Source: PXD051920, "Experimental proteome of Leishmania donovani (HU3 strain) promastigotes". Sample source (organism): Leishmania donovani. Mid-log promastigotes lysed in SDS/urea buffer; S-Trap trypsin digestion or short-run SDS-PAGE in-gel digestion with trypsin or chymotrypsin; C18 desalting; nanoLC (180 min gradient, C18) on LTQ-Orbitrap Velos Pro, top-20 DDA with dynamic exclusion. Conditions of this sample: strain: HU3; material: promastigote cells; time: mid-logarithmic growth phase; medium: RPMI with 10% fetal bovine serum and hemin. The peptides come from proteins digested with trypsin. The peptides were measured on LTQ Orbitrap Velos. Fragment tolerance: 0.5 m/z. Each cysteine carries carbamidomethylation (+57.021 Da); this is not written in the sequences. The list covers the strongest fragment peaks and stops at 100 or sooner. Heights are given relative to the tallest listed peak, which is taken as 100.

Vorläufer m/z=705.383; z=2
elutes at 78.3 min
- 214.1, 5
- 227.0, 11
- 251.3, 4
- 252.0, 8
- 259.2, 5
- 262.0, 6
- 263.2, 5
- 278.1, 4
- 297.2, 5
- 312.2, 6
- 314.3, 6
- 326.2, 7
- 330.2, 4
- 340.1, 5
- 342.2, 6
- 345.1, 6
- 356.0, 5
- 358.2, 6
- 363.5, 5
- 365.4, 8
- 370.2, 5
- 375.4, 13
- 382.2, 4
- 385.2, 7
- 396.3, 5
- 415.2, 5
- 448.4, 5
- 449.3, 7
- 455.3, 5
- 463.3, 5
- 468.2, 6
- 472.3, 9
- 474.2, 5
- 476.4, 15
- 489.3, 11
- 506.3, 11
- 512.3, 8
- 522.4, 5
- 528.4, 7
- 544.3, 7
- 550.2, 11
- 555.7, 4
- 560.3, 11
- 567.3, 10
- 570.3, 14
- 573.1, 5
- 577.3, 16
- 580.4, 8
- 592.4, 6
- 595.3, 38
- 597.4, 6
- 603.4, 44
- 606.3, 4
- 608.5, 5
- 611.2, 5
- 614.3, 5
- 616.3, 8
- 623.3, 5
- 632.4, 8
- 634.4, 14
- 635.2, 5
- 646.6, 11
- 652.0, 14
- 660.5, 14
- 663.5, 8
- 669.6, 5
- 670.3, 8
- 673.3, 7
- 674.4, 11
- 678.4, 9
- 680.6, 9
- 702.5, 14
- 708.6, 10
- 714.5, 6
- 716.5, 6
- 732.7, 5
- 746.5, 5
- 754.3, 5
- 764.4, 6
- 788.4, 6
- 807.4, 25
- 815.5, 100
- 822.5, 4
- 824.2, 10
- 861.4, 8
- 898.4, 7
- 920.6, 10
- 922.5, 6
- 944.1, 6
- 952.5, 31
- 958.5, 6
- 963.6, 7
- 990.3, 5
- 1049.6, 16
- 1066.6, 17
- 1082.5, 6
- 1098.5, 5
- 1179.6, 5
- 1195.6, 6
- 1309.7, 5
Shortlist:
1. TLENHIVNNLSR, 99%
Modified residues: none
Elemental formula: C59H100N20O20
Explained intensity: 37%
Cleavages seen: 7 of 11
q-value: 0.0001
Precursor neutral mass: 1408.751 Da
Residues whose order the peaks leave open: T1-E3, L10-R12
Interpreted peaks:
ion	m/z
y3	375.4
y4	489.3
y5	603.4
y6	702.5
y7	815.5
y8	952.5
y9	1066.6
b5	595.3
b7	807.4
y4-NH3	472.3
y9-NH3	1049.6
b3-H2O	326.2
b5-H2O	577.3
a5	567.3